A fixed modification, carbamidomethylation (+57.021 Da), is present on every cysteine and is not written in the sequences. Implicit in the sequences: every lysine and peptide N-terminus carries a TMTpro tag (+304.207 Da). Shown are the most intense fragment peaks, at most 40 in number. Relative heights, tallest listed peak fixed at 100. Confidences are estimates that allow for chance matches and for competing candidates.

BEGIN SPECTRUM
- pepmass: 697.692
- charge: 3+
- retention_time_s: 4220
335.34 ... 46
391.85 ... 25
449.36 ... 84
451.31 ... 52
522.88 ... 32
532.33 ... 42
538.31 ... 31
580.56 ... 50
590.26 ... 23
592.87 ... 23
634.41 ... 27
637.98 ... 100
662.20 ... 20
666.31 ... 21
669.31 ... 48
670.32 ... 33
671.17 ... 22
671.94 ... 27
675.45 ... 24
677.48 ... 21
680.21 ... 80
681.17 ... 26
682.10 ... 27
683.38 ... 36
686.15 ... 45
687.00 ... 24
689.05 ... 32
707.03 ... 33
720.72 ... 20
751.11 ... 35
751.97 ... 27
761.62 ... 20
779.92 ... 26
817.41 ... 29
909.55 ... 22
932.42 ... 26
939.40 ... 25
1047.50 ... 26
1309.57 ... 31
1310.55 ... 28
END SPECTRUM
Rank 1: VAGHIDFDDLNWQTR
Match confidence: 99%
PTMs: only the fixed ones | Formula: C87[13C]7H140N24[15N]2O28 | Calculated mass: 2090.0506 Da | Matched intensity: 43% | Bond coverage: 8 of 14 | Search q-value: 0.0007 | From protein: Retinol dehydrogenase 13 (RDH13, Q8NBN7) | Organism: Homo sapiens | Neutral mass: 2090.054 Da | Specificity: one end was not made by the enzyme | Order not fixed by the main ion series: V1-G3, L10-N11, W12-R15
Peaks accounted for:
mz,ion
637.98,b9++
449.36,b6++
580.56,b8++
669.31,b4+
335.34,b4++
532.33,b3+
522.88,b7++
1309.57,y10+
817.41,y6+
1310.55,y10+ 13C
1047.50,y8+
932.42,y7+
391.85,b5++
590.26,y4+

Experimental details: The sample comes from Homo sapiens. Sample conditions: material: retina (macular punch inferior to fovea); mixed in multiplex: post-mortem interval 12 h and 18 h, 7 donors; fraction: high pH fraction 24% acetonitrile. The proteins underwent trypsin digestion. The instrument in this experiment was Orbitrap Eclipse; ions were fragmented by CID. Expect fragment mass errors of up to 0.5 m/z.